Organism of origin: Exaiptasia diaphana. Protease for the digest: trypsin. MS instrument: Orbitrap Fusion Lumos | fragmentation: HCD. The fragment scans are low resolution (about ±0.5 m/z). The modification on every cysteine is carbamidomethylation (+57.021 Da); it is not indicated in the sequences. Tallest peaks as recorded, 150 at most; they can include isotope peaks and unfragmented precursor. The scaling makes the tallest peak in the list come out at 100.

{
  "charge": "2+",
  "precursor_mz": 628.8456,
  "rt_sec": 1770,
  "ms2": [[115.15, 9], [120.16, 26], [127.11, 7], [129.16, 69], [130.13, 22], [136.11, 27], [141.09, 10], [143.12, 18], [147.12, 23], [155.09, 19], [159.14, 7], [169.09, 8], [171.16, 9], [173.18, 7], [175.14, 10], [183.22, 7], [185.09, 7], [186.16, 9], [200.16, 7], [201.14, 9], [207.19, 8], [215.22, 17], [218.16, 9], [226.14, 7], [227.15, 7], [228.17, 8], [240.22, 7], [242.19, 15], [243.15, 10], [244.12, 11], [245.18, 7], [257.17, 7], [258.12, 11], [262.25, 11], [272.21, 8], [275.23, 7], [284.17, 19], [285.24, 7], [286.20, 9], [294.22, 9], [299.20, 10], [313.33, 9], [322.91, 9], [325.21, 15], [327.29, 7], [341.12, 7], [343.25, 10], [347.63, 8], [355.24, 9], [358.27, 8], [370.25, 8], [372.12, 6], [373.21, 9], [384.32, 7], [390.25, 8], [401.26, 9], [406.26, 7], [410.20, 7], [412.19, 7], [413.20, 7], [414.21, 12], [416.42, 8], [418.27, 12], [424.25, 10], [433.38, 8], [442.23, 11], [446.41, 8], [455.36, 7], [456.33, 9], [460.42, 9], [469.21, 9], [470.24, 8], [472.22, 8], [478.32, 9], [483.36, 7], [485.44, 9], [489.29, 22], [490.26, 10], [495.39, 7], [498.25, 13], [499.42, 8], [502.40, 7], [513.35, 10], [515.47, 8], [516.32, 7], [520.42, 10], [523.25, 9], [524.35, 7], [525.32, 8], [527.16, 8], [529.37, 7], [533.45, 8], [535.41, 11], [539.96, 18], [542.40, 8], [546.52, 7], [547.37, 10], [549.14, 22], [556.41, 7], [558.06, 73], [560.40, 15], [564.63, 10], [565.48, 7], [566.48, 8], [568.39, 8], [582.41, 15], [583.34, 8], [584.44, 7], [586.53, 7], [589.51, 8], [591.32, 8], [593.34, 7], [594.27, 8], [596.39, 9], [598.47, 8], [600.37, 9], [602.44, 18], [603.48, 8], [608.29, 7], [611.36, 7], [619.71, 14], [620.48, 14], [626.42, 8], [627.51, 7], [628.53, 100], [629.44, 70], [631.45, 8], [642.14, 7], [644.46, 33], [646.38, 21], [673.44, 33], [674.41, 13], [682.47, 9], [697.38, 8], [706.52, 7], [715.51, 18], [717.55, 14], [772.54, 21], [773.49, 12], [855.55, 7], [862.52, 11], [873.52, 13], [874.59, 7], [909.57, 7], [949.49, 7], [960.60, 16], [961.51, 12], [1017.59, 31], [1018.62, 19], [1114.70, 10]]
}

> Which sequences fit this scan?
AAPGSTVALAGVDK
Estimated confidence: 99%
Also possible: none close

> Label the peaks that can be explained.
115.15 (a2); 129.16 (y1-H2O); 143.12 (b2); 147.12 (y1); 240.22 (b3); 262.25 (y2); 343.25 (y3-H2O); 384.32 (b5); 401.26 (y4-NH3); 418.27 (y4); 489.29 (y5); 490.26 (y5 13C); 558.06 (y12^2); 602.44 (y6); 603.48 (y6 13C); 673.44 (y7); 674.41 (y7 13C); 772.54 (y8); 773.49 (y8 13C); 873.52 (y9); 874.59 (y9 13C); 960.60 (y10); 961.51 (y10 13C); 1017.59 (y11); 1018.62 (y11 13C); 1114.70 (y12)